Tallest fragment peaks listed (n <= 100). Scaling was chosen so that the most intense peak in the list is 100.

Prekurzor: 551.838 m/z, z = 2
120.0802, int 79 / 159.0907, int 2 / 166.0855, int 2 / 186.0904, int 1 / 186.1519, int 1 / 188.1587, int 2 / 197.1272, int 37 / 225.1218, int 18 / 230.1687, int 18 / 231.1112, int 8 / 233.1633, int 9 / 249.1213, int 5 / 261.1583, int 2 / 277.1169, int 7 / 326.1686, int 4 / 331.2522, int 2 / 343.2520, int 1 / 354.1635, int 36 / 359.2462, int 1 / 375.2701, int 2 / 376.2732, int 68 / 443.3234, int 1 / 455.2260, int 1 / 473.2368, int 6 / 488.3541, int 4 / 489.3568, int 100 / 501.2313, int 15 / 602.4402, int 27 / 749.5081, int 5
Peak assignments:
376.27: y1 +K[TMT6plex]
489.36: y2 +I
602.44: y3 +L
501.23: b4
359.25: y1-NH3
230.17: intact tag
Suggested sequence: [Acetyl]-MLVDLIK[TMT6plex] (confidence 90%)
Modifications: acetylation on the N-terminus and a TMT 6/10/11-plex tag on K7
Formula: C48[13C]4H92N9[15N]O13S
Calculated monoisotopic mass: 1101.6671 Da
Matched intensity: 49%
Bonds covered: 3 of 6
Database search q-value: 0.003
Protein: RCG51249 (rCG_51249, A6IYI4)
Precursor neutral mass: 1101.661 Da
Stretches of unproven order: M1-D4

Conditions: The study's record names Mus musculus and Rattus norvegicus. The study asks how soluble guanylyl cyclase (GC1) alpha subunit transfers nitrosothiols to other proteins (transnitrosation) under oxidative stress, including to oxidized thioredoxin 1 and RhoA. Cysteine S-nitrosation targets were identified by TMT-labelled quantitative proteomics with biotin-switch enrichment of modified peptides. Cleavage enzyme: trypsin. For these measurements the instrument was Q Exactive HF.